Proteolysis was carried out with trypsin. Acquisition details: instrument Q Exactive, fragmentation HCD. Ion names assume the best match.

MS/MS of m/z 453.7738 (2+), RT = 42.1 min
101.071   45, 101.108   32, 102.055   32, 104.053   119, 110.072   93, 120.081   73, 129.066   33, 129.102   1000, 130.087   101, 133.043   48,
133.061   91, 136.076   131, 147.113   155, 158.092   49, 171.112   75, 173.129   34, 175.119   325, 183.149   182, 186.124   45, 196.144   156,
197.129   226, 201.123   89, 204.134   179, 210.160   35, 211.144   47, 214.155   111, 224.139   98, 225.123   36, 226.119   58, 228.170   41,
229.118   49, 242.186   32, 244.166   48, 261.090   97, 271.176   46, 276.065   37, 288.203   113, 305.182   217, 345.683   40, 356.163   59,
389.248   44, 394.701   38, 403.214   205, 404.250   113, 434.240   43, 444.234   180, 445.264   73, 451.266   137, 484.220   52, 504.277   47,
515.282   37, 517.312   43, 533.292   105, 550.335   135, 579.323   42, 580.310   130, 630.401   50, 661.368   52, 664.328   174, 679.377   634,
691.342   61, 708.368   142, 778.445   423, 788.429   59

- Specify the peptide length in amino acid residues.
  7 residues.

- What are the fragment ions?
  y1+ 175.119, y2+ 288.203, y3+ 451.266, y4+ 550.335, y5+ 679.377, y6+ 778.445, b2+ 228.170, y1-NH3+ 158.092, y2-NH3+ 271.176, y3-NH3+ 434.240, y5-H2O+ 661.368, b2-H2O+ 210.160, b2-NH3+ 211.144, a1+ 101.108, parent-NH3++ 445.264, imm. E 102.055, imm. Y 136.076

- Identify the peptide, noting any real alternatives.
  KVEVYLR, probability 99%

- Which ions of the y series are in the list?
  y1, y2, y3, y4, y5 and y6.